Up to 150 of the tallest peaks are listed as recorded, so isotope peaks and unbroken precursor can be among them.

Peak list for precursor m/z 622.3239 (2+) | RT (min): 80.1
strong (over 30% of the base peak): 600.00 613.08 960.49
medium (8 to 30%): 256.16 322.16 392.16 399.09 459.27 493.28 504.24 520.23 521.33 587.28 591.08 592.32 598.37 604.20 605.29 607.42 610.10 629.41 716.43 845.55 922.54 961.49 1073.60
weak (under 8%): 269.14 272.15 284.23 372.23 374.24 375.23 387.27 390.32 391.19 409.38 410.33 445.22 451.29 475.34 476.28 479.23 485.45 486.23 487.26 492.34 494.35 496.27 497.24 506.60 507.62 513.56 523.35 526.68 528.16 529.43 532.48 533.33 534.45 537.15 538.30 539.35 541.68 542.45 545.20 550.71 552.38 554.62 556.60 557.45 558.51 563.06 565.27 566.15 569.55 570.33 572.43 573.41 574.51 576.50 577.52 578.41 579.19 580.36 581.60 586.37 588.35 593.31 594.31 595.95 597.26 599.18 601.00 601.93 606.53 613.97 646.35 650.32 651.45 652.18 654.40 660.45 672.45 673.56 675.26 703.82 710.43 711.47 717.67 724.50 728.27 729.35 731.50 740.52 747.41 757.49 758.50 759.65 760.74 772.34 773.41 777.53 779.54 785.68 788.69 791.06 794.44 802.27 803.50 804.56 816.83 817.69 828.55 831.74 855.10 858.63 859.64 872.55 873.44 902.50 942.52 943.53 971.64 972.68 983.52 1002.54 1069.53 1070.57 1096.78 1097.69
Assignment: [+57.0215]-IIDESGLHFR (0.45) / [+57.0215]-LIDESGLHFR (0.45)
I/L variants: identical fragment masses.
Observed mass: 1242.633 Da
Fragment annotation under the best match:
322.16 y2
459.27 y3
572.43 y4
629.41 y5
716.43 y6
845.55 y7
960.49 y8
1073.60 y9
284.23 b2
672.45 b6
922.54 b8
1069.53 b9
942.52 y8-H2O
256.16 a2
613.08 parent-H2O 2+
961.49 y8 13C
1070.57 b9 13C

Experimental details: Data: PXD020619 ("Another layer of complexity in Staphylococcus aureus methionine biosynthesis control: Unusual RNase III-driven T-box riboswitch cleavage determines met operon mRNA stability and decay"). The sample under study is from Staphylococcus aureus subsp. aureus str. Newman. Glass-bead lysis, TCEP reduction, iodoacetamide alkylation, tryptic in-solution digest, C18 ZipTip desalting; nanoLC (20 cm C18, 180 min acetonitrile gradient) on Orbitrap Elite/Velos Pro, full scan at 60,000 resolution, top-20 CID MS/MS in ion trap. Sample conditions: strain: Newman; material: cells; medium: chemically defined medium without methionine; treatment: methionine addition after methionine deprivation; dose: 10 mM methionine; time: 60 min after methionine addition; method: Orbitrap Elite, label-free. For digestion, trypsin was used. Acquired with CID fragmentation. Expect fragment mass errors of up to 0.5 m/z.